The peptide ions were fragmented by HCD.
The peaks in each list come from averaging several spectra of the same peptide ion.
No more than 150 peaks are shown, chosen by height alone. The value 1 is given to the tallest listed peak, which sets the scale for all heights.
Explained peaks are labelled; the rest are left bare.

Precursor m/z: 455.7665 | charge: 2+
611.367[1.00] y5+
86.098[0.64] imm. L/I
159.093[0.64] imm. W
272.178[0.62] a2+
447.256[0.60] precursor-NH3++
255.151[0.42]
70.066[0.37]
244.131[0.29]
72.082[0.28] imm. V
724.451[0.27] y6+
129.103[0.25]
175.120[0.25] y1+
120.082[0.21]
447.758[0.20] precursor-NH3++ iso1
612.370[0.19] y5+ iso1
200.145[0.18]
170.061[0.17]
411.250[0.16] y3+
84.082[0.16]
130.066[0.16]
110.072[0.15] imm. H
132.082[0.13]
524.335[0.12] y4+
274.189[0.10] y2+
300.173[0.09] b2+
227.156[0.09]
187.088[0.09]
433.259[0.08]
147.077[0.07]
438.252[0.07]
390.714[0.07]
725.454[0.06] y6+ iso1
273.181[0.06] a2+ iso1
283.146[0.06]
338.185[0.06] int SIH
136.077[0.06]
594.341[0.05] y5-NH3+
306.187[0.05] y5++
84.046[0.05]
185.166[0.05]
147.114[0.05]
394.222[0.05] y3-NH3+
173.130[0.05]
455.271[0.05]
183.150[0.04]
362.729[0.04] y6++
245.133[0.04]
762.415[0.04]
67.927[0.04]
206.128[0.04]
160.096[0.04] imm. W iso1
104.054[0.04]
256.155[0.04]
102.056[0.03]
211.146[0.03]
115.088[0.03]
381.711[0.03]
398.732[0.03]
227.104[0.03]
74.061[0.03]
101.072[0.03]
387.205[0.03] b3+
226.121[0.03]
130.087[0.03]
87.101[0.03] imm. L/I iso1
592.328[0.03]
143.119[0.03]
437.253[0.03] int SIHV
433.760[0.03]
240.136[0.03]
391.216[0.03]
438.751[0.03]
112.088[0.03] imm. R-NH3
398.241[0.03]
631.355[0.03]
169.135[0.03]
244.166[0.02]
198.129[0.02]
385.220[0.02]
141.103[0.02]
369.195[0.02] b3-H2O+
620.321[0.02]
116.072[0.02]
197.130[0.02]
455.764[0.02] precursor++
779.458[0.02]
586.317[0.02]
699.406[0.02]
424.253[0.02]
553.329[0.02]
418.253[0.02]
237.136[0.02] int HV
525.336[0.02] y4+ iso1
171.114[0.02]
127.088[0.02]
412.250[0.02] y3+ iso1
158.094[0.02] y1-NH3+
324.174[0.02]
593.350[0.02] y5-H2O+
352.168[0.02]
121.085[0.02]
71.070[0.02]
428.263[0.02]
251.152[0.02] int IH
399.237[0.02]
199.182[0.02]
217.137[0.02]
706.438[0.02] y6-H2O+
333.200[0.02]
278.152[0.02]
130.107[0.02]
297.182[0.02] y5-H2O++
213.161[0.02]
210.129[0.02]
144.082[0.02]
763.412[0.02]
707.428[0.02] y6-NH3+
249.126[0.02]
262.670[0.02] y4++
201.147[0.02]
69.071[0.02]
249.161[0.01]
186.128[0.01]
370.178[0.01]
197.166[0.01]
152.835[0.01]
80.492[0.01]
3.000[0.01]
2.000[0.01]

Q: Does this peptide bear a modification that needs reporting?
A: No modification to report.

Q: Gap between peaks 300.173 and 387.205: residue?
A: The observed gap, 87.032, agrees with the residue mass of serine (S), 87.032.

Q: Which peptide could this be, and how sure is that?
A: WLSIHVR (0.99)

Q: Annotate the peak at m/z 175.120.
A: That's y1+ at m/z 175.120, in other words the last residue (R), charge 1+.

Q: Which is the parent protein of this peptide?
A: Ubiquinone biosynthesis accessory factor UbiT (ubiT, P64599), residues 57 to 63.

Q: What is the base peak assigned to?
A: m/z 611.367 = y5+; the last 5 residues (SIHVR), charge 1+.